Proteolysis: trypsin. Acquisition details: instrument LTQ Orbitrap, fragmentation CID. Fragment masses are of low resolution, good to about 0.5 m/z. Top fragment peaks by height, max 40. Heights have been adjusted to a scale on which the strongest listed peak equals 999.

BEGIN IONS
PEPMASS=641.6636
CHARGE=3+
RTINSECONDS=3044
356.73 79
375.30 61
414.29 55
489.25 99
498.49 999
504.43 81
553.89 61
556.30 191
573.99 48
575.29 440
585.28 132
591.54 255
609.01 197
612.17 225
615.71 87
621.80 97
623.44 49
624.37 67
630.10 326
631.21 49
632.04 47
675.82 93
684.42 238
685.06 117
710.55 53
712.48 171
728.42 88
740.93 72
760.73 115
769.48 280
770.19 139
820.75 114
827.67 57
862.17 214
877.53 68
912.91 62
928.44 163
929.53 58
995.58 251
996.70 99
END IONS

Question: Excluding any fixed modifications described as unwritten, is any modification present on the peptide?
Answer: No.

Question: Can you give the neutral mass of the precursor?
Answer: In daltons, 1921.969, from (m/z − 1.00728) × 3.

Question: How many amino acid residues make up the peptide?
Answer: The peptide is 18 residues long.

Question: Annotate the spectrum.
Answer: 375.30 is y3 +SIR, 575.29 is y5 +AE, 712.48 is y6 +H, 356.73 is y6^2+, 827.67 is y7 +D, 414.29 is y7^2+, 995.58 is y9 +PA, 498.49 is y9^2+, 591.54 is y11^2+ +GE, 684.42 is y12^2+ +W, 740.93 is y13^2+ +I, 769.48 is y14^2+ +G, 862.17 is y16^2+ +GK, 609.01 is y17^3+ +T, 556.30 is b6, 928.44 is b9 +WGE, 710.55 is b14^2+, 553.89 is y10-18^2+, 504.43 is y4 or b10-18^2+, 929.53 is b9 M+1, 996.70 is y9 M+1

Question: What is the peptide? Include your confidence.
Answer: VTGKGIWGEPADHAESIR
Probability correct: 0.99
Alternative assignments: none

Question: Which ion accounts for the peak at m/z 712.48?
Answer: m/z 712.48 represents y6, namely the last 6 residues (HAESIR), charge 1+.